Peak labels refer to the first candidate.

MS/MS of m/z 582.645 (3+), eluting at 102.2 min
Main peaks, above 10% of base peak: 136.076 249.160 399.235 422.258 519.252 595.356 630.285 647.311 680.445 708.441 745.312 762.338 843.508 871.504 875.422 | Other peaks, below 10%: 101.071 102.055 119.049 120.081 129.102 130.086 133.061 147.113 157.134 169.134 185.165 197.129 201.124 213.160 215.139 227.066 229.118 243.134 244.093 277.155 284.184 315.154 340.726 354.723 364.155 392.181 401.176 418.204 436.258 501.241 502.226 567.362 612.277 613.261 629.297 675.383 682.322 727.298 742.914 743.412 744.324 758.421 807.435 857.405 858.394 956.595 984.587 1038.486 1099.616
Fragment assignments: 101.071 is immonium Q, 102.055 is immonium E, 133.061 is y1, 136.076 is immonium Y, 169.134 is internal-PV-CO, 185.165 is internal-VI-CO, 197.129 is internal-PV, 201.124 is internal-ID-CO, 213.160 is internal-VI, 215.139 is a2, 229.118 is internal-ID, 243.134 is b2, 244.093 is y2-H2O, 249.160 is internal-IY-CO, 277.155 is internal-IY, 315.154 is y5-H2O 2+, 354.723 is b6 2+, 392.181 is internal-YID, 399.235 is b3, 401.176 is y3-NH3, 418.204 is y3, 436.258 is b7 2+, 501.241 is y4-H2O, 502.226 is y4-NH3, 519.252 is y4, 567.362 is a5, 595.356 is b5, 629.297 is y5-H2O, 630.285 is y5-NH3, 647.311 is y5, 680.445 is a6, 708.441 is b6, 742.914 is b12 2+, 743.412 is b12 2+ isotope, 744.324 is y6-H2O, 745.312 is y6-NH3, 762.338 is y6, 807.435 is b13 2+, 843.508 is a7, 857.405 is y7-H2O, 858.394 is y7-NH3, 871.504 is b7, 875.422 is y7, 956.595 is a8, 984.587 is b8, 1038.486 is y8, 1099.616 is b9
ID: LERPVIYIDQTREN
Reliability: 0.99
PTMs: none
Formula: C76H124N22O25
Theoretical neutral mass: 1744.9108 Da
Intensity explained: 91%
Backbone bonds with an ion: 11 of 13
Protein: Amine oxidase [flavin-containing] B (MAOB, P27338)
Residues: 231-244
Organism: Homo sapiens

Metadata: Sampled organism(s): Homo sapiens. Peptide fragmentation: HCD.